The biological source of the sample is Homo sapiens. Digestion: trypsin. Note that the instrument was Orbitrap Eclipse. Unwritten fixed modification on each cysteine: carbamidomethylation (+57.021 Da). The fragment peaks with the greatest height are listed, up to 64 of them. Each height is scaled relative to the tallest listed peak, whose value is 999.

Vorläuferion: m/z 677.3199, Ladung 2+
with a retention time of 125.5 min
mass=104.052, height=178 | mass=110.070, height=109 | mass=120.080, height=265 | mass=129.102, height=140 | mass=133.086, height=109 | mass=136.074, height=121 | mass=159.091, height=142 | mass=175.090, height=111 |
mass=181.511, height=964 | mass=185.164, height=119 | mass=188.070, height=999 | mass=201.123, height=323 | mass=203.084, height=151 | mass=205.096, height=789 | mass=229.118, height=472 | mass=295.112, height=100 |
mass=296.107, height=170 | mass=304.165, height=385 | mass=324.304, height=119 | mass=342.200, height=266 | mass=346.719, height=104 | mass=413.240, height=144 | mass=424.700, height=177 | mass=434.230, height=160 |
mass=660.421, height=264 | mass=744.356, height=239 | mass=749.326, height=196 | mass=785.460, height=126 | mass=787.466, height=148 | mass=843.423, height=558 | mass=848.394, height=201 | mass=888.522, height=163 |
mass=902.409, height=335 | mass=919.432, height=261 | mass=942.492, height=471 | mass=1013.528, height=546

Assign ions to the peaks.
205.096: y1+ +W, 304.165: y2+ +V, 295.112: b2+ +YM, 749.326: b7+, 848.394: b8+ +V, 919.432: b9+ +A, 902.409: b9-NH3+, 104.052: Imm-M, 136.074: Imm-Y, 159.091: Imm-W

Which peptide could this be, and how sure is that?
YMNSGPVVAMVW
Probability correct: 99%

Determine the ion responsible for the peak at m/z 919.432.
m/z 919.432 is identified as b9+, representing the first 9 residues (YMNSGPVVA), charge 1+.

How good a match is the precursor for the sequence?
The mass error is -0.3 ppm, as the calculated m/z is 677.3201.